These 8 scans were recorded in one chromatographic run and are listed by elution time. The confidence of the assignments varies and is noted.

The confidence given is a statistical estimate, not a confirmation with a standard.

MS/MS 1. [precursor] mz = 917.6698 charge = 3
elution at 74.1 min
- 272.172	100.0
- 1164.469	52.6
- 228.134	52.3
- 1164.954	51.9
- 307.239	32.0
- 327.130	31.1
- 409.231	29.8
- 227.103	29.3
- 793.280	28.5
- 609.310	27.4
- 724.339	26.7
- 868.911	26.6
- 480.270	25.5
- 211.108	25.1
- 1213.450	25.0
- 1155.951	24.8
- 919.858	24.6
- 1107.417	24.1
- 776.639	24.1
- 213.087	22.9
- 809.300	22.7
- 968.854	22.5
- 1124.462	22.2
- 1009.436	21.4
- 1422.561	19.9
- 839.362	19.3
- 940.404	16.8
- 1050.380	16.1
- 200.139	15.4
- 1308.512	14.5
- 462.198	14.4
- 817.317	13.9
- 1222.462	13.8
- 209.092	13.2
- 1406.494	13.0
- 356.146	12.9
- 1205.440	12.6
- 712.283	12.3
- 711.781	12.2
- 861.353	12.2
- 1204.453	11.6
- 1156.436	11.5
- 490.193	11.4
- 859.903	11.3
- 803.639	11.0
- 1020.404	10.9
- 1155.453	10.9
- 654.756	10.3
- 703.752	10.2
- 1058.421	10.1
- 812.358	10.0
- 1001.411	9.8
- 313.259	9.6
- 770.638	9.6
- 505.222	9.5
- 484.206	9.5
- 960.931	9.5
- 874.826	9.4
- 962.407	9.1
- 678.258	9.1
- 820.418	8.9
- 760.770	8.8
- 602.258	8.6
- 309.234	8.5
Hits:
  INPDNYGMDLNS(ph)DDS(ph)TDDEAHPR | probable
  INPDNYGMDLNS(ph)DDST(ph)DDEAHPR | unlikely
Labelled peaks for the first candidate:
- y2, 272.172
- y3, 409.231
- y4, 480.270
- y5, 609.310
- y6, 724.339
- y7, 839.362
- y8, 940.404
- y9, 1107.417
- b2, 228.134
- b9, 1020.404
- y8-17^2, 462.198
- y9-98, 1009.436
- y9-98^2, 505.222
- y10-98, 1124.462
- y12-98, 1406.494
- y12-98^2, 703.752
- y13-98^2, 760.770
- y14-98^2, 817.317
- y15-98^2, 874.826
- y17-98^2, 968.854
- y18-98^2, 1050.380
- y21-98^2, 1213.450
- b2-17, 211.108
- a2, 200.139
- PD internal, 213.087
- NPD internal, 327.130
- PDNY internal, 490.193
- PDNYGM internal, 678.258

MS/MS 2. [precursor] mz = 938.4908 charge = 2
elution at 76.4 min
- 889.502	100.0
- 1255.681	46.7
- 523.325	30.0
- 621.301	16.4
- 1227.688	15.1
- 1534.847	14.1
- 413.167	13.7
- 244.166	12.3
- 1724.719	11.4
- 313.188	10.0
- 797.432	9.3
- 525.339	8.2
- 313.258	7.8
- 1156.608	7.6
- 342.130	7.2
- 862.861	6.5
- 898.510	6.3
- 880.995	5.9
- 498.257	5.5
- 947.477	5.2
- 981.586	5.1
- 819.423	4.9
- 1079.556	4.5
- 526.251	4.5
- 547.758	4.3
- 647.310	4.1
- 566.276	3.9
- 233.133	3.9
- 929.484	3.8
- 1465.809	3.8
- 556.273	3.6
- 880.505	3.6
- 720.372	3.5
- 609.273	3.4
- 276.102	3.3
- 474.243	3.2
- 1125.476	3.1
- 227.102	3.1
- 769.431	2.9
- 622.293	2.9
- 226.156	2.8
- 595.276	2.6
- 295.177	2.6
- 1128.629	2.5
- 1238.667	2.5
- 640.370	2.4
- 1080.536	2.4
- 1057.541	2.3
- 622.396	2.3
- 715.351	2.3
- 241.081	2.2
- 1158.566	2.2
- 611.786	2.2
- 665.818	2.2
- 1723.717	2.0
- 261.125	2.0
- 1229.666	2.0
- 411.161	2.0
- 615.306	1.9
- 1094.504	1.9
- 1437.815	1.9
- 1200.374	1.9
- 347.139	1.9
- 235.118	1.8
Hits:
  RSPQQTVPYVVPLS(ph)PK | probable
Labelled peaks:
- y2, 244.166
- y3, 411.161
- y5, 621.301
- y6, 720.372
- y7, 819.423
- y9, 1079.556
- b7, 797.432
- b9, 1057.541
- b10, 1156.608
- b11, 1255.681
- b13, 1465.809
- y2-18, 226.156
- y3-98, 313.188
- y5-98, 523.325
- y6-98, 622.396
- y9-98, 981.586
- y13-98, 1437.815
- b11-17, 1238.667
- b14-98, 1534.847
- a7, 769.431
- a11, 1227.688
- p-98^2, 889.502
- p-18^2, 929.484
- PY internal, 261.125

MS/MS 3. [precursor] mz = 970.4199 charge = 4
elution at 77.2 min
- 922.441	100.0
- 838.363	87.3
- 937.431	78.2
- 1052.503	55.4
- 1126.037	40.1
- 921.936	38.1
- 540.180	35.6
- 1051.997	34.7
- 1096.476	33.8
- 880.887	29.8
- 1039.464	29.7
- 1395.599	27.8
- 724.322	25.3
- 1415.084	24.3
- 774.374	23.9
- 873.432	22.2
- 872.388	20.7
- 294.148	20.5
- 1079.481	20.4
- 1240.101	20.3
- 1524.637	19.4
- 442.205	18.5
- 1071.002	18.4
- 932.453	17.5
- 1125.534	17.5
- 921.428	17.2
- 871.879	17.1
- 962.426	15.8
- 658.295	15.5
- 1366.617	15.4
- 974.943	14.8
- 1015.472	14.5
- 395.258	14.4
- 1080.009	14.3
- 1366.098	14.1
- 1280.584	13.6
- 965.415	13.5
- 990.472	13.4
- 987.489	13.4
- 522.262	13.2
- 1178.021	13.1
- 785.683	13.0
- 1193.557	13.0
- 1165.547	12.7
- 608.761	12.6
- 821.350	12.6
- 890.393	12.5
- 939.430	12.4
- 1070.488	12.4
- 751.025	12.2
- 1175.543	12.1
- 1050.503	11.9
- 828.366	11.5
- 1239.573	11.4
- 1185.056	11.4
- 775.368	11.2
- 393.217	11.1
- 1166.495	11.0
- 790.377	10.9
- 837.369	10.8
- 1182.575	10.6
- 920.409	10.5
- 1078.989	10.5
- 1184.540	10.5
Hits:
  RTS(ph)DPSAAVNHVSSTTSLGENYEDDDLVNSDEVM(ox)K | likely
  RT(ph)SDPSAAVNHVSSTTSLGENYEDDDLVNSDEVM(ox)K | unlikely
Labelled peaks for the first candidate:
- y2, 294.148
- y3, 393.217
- y4, 522.262
- y6, 724.322
- y7, 838.363
- y8, 937.431
- y9, 1050.503
- y10, 1165.547
- y11, 1280.584
- y12, 1395.599
- y13, 1524.637
- b4, 540.180
- b9, 965.415
- b11^2, 608.761
- b12^2, 658.295
- b19^2, 974.943
- b20^2, 1039.464
- b21^2, 1096.476
- b22^2, 1178.021
- b22^3, 785.683
- b26^2, 1415.084
- y8-64, 873.432
- y8-17, 920.409
- b4-98, 442.205
- b16-18^2, 837.369
- b17-18^2, 880.887
- b20-98^2, 990.472
- b23-98^2, 1193.557
- b26-98^2, 1366.098

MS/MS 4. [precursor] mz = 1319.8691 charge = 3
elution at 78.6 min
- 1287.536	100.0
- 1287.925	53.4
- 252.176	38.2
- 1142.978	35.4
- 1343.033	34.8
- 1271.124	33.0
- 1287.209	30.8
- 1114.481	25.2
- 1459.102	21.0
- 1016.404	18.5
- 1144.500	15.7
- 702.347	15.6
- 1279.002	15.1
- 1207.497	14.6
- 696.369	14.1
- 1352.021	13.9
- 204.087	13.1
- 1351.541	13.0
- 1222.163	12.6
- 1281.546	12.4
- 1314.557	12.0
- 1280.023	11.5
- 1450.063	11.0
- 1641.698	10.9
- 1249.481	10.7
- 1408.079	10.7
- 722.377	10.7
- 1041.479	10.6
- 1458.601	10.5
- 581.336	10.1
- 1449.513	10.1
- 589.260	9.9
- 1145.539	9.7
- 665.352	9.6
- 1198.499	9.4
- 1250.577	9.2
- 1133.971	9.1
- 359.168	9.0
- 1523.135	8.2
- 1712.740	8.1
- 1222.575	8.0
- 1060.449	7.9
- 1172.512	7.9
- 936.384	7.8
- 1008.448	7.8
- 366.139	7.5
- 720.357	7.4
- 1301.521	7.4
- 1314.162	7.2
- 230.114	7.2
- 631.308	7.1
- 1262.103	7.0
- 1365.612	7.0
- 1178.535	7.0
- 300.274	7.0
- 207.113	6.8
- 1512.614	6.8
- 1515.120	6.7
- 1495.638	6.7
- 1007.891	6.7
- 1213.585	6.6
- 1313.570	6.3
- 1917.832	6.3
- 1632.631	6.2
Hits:
  RSDVQEESEGS(ph)DTDDNKDSAAFEDNEVQDEFLEK | likely
  RSDVQEES(ph)EGSDTDDNKDSAAFEDNEVQDEFLEK | unlikely
  RSDVQEESEGSDT(ph)DDNKDSAAFEDNEVQDEFLEK | unlikely
Labelled peaks for the first candidate:
- y5, 665.352
- y10, 1250.577
- y11, 1365.612
- y13, 1641.698
- y14, 1712.740
- y19^2, 1114.481
- y22^2, 1280.023
- b3, 359.168
- b9, 1060.449
- b12-98, 1301.521
- b15-98, 1632.631
- p-98^3, 1287.209
- p-17^3, 1314.162
- p-98^3 isotope, 1287.536

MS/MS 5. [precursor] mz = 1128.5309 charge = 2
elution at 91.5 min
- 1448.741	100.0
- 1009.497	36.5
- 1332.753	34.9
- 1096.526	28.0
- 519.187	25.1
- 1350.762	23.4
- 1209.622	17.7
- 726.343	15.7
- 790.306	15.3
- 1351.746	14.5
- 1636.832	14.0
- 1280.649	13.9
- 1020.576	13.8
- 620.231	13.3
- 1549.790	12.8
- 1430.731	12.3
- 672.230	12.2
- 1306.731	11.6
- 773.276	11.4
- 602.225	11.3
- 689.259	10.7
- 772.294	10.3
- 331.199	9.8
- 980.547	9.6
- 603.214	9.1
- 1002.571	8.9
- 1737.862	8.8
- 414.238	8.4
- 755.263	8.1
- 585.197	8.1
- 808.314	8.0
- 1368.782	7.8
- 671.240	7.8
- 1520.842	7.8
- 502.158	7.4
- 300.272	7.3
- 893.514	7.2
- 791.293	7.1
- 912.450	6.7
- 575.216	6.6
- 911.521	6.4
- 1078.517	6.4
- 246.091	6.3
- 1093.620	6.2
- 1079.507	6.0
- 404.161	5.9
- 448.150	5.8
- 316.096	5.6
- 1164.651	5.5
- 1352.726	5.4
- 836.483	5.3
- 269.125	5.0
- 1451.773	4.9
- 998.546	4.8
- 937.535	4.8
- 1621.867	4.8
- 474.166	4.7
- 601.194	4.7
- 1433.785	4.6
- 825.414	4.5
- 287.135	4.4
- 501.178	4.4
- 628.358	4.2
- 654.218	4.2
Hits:
  DSMNATSTPAALSPSVLTT(ph)PSK | probable
Labelled peaks:
- y3, 331.199
- y6, 726.343
- y7, 825.414
- y8, 912.450
- y9, 1009.497
- y10, 1096.526
- y11, 1209.622
- y12, 1280.649
- y14, 1448.741
- y15, 1549.790
- y16, 1636.832
- y17, 1737.862
- b4, 448.150
- b5, 519.187
- b6, 620.231
- b8, 808.314
- y4-98, 414.238
- y9-98, 911.521
- y10-98, 998.546
- y10-18, 1078.517
- y10-17, 1079.507
- y14-98, 1350.762
- y14-18, 1430.731
- b3-18, 316.096
- b5-18, 501.178
- b5-17, 502.158
- b6-18, 602.225
- b6-17, 603.214
- b7-18, 689.259
- b8-18, 790.306
- b8-17, 791.293
- MN internal, 246.091
- NAT-18 internal, 269.125
- NAT internal, 287.135
- SMNA internal, 404.161

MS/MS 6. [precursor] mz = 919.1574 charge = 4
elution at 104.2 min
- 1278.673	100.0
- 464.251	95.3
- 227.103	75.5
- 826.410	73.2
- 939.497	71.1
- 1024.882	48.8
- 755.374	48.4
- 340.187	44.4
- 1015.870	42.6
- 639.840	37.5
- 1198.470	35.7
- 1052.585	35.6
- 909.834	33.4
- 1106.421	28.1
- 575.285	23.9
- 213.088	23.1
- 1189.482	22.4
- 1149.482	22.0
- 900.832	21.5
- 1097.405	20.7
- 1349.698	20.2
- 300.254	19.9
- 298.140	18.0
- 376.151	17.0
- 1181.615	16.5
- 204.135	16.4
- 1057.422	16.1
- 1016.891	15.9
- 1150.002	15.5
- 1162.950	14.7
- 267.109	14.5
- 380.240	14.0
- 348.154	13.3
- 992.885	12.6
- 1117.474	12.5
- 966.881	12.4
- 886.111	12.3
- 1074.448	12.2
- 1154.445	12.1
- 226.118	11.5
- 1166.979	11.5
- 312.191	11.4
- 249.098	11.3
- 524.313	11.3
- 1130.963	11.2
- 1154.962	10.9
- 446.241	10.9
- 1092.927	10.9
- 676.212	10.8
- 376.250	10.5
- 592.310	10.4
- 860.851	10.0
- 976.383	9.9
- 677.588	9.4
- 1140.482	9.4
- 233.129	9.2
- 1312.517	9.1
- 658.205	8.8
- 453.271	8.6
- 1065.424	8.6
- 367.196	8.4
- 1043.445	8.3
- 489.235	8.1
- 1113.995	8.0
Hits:
  EHM(ox)M(ox)DGVTTRTFC(cam)GT(ph)PDYIAPEIIAYQPYGK | possible
  EHM(ox)M(ox)DGVT(ph)TRTFC(cam)GTPDYIAPEIIAYQPYGK | unlikely
  EHM(ox)M(ox)DGVTT(ph)RTFC(cam)GTPDYIAPEIIAYQPYGK | unlikely
  EHM(ox)M(ox)DGVTTRT(ph)FC(cam)GTPDYIAPEIIAYQPYGK | unlikely
Labelled peaks for the first candidate:
- y2, 204.135
- y3, 367.196
- y4, 464.251
- y5, 592.310
- y6, 755.374
- y7, 826.410
- y8, 939.497
- y9, 1052.585
- y10, 1181.615
- y11, 1278.673
- y11^2, 639.840
- y12, 1349.698
- b2, 267.109
- b5, 676.212
- b17^2, 1024.882
- b18^2, 1106.421
- b19^2, 1162.950
- b20^2, 1198.470
- y4-18, 446.241
- y5-17, 575.285
- b2-18, 249.098
- b5-18, 658.205
- b15-18^2, 909.834
- b17-18^2, 1015.870
- b18-98^2, 1057.422
- b18-18^2, 1097.405
- b19-17^2, 1154.445
- b20-98^2, 1149.482
- b20-18^2, 1189.482
- PD internal, 213.088
- QP internal, 226.118
- PE internal, 227.103
- APE internal, 298.140
- PEI internal, 340.187
- PDY internal, 376.151
- PEII internal, 453.271
- PDYI internal, 489.235

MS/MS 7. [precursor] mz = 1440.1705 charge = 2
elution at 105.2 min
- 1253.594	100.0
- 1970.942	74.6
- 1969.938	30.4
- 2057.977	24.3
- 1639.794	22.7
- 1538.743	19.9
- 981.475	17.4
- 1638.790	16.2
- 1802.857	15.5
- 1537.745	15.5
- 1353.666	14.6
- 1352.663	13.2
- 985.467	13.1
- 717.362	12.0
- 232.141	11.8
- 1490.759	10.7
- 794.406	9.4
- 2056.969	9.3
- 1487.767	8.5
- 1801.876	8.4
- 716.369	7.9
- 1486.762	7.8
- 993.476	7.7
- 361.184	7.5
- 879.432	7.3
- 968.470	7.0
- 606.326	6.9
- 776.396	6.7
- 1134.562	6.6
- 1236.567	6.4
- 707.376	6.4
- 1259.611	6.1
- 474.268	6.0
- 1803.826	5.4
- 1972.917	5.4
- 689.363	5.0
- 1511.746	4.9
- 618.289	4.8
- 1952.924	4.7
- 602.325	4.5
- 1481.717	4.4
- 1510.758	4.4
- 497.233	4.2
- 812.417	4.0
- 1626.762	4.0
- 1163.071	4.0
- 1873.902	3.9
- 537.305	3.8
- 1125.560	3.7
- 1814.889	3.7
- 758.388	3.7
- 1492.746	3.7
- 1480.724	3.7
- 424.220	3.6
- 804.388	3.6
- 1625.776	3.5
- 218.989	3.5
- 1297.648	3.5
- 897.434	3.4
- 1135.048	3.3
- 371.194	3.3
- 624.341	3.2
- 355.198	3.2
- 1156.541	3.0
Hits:
  TSSIS(ph)GPLSPAYTGQVPYNYNQLEGR | possible
  TSS(ph)ISGPLSPAYTGQVPYNYNQLEGR | unlikely
  T(ph)SSISGPLSPAYTGQVPYNYNQLEGR | unlikely
  TS(ph)SISGPLSPAYTGQVPYNYNQLEGR | unlikely
Labelled peaks for the first candidate:
- y2, 232.141
- y3, 361.184
- y4, 474.268
- y5, 602.325
- y6, 716.369
- y7, 879.432
- y8, 993.476
- y9, 1156.541
- y10, 1253.594
- y11, 1352.663
- y12, 1480.724
- y13, 1537.745
- y14, 1638.790
- y17, 1969.938
- y17^2, 985.467
- y18, 2056.969
- y10-17, 1236.567
- y17-17, 1952.924
- b4-18, 371.194
- b9-98, 812.417
- GPLS internal, 355.198
- PAYTGQ internal, 618.289
- y11 isotope, 1353.666
- y12 isotope, 1481.717
- y13 isotope, 1538.743
- y14 isotope, 1639.794

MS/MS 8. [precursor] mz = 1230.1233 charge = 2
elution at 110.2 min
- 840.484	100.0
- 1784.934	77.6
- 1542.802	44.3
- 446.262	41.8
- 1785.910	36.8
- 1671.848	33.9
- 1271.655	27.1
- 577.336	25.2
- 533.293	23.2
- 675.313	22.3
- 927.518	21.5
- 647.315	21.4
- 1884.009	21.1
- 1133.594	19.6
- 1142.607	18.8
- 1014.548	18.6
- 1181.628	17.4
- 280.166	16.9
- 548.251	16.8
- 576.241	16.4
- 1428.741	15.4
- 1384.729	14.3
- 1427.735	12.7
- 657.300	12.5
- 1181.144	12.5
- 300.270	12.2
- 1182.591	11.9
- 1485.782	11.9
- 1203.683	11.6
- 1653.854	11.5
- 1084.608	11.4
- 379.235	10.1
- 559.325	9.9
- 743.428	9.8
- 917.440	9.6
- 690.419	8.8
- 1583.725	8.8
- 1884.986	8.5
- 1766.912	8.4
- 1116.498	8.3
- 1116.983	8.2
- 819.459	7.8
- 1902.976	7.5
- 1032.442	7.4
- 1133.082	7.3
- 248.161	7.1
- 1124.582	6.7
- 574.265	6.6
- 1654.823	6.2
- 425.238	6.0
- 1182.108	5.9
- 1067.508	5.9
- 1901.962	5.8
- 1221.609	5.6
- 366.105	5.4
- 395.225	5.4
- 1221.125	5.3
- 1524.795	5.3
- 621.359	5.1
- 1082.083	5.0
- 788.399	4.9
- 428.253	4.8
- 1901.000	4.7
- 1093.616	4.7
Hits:
  TPS(ph)PLVLEGTIEQSSPPLSPTTK | confident
Labelled peaks:
- y2, 248.161
- y4, 446.262
- y5, 533.293
- y7, 743.428
- y8, 840.484
- y9, 927.518
- y10, 1014.548
- y11, 1142.607
- y12, 1271.655
- y13, 1384.729
- y14, 1485.782
- y15, 1542.802
- y16, 1671.848
- y17, 1784.934
- y18, 1884.009
- b3, 366.105
- b5, 576.241
- b6, 675.313
- b7, 788.399
- b8, 917.440
- y4-18, 428.253
- y15-18, 1524.795
- y16-17, 1654.823
- y17-18, 1766.912
- y21-98^2, 1082.083
- b6-98, 577.336
- b6-18, 657.300
- b7-98, 690.419
- b8-98, 819.459
- a5, 548.251
- a6, 647.315
- p-98^2, 1181.144
- p-18^2, 1221.125
- p-17^2, 1221.609
- PS(ph)PLV internal, 574.265

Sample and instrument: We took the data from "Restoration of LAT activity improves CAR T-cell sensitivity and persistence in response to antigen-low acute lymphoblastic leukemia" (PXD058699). The sample was sourced from Homo sapiens. Sample details: strain: Jurkat (CD22BBz CAR clone) co-incubated with NALM6; material: cells; time: 15 min co-incubation; extract: phosphopeptides (TiO2 and Fe-NTA enrichment); fraction: high pH fraction 5. Cleavage enzyme: trypsin. Spectra from Q Exactive HF-X, fragmentation method HCD.